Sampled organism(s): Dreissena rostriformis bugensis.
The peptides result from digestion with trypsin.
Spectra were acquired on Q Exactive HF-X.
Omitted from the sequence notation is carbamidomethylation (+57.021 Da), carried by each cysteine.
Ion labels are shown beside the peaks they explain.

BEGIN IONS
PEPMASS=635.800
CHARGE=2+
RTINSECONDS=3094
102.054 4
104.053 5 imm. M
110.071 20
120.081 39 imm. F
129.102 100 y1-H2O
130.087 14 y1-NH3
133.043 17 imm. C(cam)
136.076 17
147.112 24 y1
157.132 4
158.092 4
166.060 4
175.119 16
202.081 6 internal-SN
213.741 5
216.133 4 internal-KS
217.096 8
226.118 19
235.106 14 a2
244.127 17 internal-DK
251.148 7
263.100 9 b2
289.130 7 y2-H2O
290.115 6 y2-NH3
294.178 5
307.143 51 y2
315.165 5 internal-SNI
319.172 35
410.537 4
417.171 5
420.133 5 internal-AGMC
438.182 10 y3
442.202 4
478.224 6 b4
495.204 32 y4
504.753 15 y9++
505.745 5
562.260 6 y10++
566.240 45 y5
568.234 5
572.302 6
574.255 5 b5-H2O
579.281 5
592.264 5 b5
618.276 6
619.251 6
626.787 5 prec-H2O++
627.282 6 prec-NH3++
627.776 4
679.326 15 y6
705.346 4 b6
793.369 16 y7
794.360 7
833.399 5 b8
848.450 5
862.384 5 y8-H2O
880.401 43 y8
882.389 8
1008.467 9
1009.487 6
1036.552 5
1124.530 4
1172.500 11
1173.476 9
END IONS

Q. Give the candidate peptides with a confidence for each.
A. FDKSNIAGMCK (99%)

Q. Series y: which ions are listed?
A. y1, y2, y3, y4, y5, y6, y7, y8, y9 and y10.

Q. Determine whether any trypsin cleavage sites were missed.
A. Missed cleavage count: 1; located after K3.